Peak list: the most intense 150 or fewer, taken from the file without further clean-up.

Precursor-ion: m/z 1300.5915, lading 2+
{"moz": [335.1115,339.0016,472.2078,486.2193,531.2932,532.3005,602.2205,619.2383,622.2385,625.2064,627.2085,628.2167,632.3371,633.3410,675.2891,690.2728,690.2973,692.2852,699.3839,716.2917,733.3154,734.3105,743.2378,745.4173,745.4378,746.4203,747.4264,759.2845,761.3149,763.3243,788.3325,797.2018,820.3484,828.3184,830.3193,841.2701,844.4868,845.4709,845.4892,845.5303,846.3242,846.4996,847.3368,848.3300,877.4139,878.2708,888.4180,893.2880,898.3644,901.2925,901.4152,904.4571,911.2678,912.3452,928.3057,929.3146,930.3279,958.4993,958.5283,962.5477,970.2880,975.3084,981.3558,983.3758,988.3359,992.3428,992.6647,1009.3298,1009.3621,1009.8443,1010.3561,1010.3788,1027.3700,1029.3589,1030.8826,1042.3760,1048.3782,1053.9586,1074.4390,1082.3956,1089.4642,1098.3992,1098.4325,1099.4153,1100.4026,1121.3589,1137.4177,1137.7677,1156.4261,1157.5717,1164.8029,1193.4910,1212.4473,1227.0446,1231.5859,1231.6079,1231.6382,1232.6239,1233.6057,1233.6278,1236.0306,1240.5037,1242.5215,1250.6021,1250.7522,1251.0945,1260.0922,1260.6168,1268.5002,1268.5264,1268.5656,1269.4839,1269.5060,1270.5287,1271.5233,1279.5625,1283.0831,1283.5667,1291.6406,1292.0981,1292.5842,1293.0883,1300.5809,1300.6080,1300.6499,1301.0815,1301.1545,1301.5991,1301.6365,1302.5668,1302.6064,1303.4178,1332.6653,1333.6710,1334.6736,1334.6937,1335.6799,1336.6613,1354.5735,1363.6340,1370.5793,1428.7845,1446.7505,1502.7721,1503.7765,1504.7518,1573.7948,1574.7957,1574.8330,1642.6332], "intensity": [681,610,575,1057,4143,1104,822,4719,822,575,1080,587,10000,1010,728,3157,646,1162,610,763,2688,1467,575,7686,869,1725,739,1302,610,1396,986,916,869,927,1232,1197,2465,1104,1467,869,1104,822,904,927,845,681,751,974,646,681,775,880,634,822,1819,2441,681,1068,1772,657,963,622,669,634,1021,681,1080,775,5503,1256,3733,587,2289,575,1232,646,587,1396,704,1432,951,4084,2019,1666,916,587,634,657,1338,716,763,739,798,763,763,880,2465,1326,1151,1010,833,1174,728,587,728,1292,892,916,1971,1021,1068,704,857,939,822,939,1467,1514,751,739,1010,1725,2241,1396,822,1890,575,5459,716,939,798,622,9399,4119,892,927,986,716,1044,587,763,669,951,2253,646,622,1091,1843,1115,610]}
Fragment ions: 531.29 = y4; 632.34 = y5; 745.42 = y6; 844.49 = y7; 958.53 = y8; 1231.64 = y11; 1332.67 = y12; 1502.77 = y14; 1573.79 = y15; 472.21 = b4; 619.24 = b5; 690.27 = b6; 841.27 = b7; 928.31 = b8; 1027.37 = b9; 1098.40 = b10; 1268.53 = b12; 1642.63 = b16; 602.22 = b5-NH3; 911.27 = b8-NH3; 1009.36 = b9-H2O; 1137.42 = b11-H2O; 532.30 = y4 13C; 633.34 = y5 13C; 746.42 = y6 13C; 747.43 = y6 13C2; 845.49 = y7 13C; 846.50 = y7 13C2; 1333.67 = y12 13C; 1334.67 = y12 13C2; 1335.68 = y12 13C3; 1503.78 = y14 13C; 1574.80 = y15 13C
Rank 1: LNEDM[+15.9949]AC[+47.9847]SVAGITSDANVLTNELR
P(correct): 0.90
PTMs: oxidation on M5 and trioxidation on C7; Molecular formula: C103H174N30O44S2; Calculated monoisotopic mass: 2599.1742 Da; Mass error: -2.2 ppm; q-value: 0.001; From protein: Proteasome subunit alpha type-4 (PSMA4, P25789); Location: 68-91; Order not fixed by the main ion series: L1-D4, G11-I12, S14-A16, N21-R24

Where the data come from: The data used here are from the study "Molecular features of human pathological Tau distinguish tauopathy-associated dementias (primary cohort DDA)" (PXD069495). The sample is from Homo sapiens. The sample: material: cerebral cortex; clinical group: chronic traumatic encephalopathy; extract: sarkosyl-insoluble fraction. The sample was digested using trypsin. MS used: timsTOF Pro.